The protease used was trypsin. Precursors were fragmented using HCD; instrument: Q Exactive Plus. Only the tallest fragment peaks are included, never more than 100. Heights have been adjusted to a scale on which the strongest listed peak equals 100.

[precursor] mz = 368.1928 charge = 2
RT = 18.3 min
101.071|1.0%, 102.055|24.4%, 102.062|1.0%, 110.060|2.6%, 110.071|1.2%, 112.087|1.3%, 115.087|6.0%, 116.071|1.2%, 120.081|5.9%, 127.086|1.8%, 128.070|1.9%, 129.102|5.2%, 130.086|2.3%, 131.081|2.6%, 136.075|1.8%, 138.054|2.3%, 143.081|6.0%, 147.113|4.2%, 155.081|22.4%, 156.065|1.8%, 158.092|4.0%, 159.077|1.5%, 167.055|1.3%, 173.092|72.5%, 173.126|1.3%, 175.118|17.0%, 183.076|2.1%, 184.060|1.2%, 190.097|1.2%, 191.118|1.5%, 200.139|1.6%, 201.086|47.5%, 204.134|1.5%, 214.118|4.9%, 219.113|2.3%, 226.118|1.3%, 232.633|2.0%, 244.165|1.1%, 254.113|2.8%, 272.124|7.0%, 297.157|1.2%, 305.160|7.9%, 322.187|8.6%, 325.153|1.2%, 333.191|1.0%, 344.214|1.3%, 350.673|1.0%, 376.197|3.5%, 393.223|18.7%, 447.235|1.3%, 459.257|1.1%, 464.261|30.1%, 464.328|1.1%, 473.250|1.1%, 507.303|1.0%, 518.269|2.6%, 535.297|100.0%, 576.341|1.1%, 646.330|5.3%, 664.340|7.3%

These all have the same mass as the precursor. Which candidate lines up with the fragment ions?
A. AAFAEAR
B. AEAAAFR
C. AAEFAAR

Result: B, AEAAAFR. Looking at matched b and y ions, we get 4 for A, 9 for B and 7 for C.

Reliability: 99%
Peak assignments: y1 at 175.118, y2 at 322.187, y3 at 393.223, y4 at 464.261, y4^2 at 232.633, y5 at 535.297, y6 at 664.340, b2 at 201.086, b3 at 272.124, y1-NH3 at 158.092, y2-NH3 at 305.160, y3-NH3 at 376.197, y4-NH3 at 447.235, y5-NH3 at 518.269, y6-H2O at 646.330, b2-H2O at 183.076, b3-H2O at 254.113, b4-H2O at 325.153, a2 at 173.092, internal AA-CO at 115.087, internal AA at 143.081, internal AF-CO at 191.118, internal AAA at 214.118, internal AF at 219.113, Imm-E at 102.055, Imm-R-NH3 at 112.087, Imm-F at 120.081